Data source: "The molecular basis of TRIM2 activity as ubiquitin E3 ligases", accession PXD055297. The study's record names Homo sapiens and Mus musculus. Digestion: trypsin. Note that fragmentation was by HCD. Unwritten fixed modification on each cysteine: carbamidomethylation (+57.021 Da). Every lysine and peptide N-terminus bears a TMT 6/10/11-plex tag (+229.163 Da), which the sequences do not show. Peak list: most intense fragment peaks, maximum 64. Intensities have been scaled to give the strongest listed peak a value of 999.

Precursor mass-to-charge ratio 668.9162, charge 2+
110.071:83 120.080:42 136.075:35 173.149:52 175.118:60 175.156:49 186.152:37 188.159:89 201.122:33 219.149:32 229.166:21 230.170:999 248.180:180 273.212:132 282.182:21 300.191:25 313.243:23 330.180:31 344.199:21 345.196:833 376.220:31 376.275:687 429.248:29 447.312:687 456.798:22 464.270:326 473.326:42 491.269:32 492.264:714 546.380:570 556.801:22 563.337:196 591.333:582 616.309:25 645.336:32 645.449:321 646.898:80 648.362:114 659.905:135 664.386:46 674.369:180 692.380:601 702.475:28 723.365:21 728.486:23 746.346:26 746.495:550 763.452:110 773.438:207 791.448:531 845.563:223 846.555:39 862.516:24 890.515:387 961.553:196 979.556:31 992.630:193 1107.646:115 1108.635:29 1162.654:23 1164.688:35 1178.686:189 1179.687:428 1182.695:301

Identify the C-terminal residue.
That is lysine (K).

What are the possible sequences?
* DFVTVVAK (almost certain, 99%)

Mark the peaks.
120.080 is F immonium, 201.122 is VT internal, 230.170 is whole tag, 282.182 is VTV-H2O internal, 300.191 is VTV internal, 345.196 is b1, 376.275 is y1, 447.312 is y2, 464.270 is a2, 492.264 is b2, 546.380 is y3, 563.337 is a3, 591.333 is b3, 645.449 is y4, 659.905 is precursor-H2O 2+, 664.386 is a4, 674.369 is b4-H2O, 692.380 is b4, 728.486 is y5-H2O, 746.495 is y5, 763.452 is a5, 773.438 is b5-H2O, 791.448 is b5, 845.563 is y6, 862.516 is a6, 890.515 is b6, 961.553 is b7, 992.630 is y7

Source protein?
Sulfhydryl oxidase 2 (Qsox2, Q3TMX7, Mus musculus), residues 349 to 356.